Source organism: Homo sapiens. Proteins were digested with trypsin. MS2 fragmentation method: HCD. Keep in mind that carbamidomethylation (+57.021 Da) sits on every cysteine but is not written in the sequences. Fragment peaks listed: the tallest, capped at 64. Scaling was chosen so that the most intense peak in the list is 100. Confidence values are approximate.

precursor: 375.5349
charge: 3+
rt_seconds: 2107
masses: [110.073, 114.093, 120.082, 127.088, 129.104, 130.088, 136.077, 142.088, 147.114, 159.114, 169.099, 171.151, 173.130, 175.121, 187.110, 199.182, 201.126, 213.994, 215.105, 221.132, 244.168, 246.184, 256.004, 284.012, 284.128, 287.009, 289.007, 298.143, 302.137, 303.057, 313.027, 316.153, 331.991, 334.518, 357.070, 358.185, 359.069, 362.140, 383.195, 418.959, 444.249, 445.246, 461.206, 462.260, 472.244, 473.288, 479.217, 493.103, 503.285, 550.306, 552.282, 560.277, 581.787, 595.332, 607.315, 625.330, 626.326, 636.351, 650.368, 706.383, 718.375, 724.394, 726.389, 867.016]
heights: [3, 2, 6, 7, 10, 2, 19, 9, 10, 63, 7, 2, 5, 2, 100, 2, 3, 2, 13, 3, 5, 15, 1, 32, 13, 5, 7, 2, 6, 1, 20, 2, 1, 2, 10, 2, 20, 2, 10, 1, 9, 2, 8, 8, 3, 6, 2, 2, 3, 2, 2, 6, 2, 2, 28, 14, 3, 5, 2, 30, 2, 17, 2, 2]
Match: DVSVVYSEVK
Probability: 99%
Modifications: none | Elemental formula: C50H81N11O18 | Calculated mass: 1123.5761 Da | Bond coverage: 7 of 9 | Order not fixed by the main ion series: D1-V2, S7-E8
Fragment matches:
| m/z | ion |
|---|---|
| 187.110 | a2 |
| 706.383 | y6-H2O |
| 607.315 | y5-H2O |
| 136.077 | Imm-Y |
| 724.394 | y6 |
| 246.184 | y2 |
| 625.330 | y5 |
| 284.128 | b3-H2O |
| 215.105 | b2 |
| 147.114 | y1 |
| 129.104 | y1-H2O |
| 383.195 | b4-H2O |
| 444.249 | y4-H2O |
| 462.260 | y4 |
| 302.137 | b3 |
| 479.217 | internal VYSE |
| 130.088 | y1-NH3 |
| 298.143 | internal SEV-H2O |
| 316.153 | internal SEV |